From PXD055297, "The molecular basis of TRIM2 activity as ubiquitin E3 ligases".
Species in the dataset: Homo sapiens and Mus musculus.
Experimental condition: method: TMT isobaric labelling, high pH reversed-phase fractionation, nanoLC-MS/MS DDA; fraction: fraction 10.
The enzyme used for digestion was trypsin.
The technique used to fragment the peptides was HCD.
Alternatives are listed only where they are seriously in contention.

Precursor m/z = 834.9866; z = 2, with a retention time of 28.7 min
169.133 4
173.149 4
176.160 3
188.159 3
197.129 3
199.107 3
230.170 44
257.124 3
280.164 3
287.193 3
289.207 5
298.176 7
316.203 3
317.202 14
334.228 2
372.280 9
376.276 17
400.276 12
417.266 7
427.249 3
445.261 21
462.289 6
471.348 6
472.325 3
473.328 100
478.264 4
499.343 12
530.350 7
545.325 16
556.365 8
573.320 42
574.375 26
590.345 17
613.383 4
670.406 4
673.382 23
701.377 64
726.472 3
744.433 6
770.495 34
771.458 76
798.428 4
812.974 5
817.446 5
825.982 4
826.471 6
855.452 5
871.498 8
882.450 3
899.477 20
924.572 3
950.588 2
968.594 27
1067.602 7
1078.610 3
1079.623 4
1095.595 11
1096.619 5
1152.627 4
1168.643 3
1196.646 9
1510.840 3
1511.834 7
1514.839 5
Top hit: [TMT6plex]-SQQQPTPVTPK[TMT6plex]
Confidence: confident, 99%
Precursor error: -1.5 ppm | Explained intensity: 70% | Bonds covered: 9 of 10 | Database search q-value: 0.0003
Fragment assignments:
int. PV-CO	169.133
int. PV	197.129
int. PT	199.107
intact tag	230.170
int. QQ	257.124
int. TPV-H2O	280.164
a1	289.207
int. TPV	298.176
b1	317.202
y1	376.276
a2	417.266
b2-H2O	427.249
b2	445.261
y2	473.328
a3	545.325
y3-H2O	556.365
b3	573.320
y3	574.375
a4	673.382
b4	701.377
y5	770.495
b5	798.428
parent-H2O++	825.982
parent-NH3++	826.471
b6-NH3	882.450
b6	899.477
y7-H2O	950.588
y7	968.594
a8	1067.602
y8-NH3	1079.623
b8	1095.595
a9	1168.643
b9	1196.646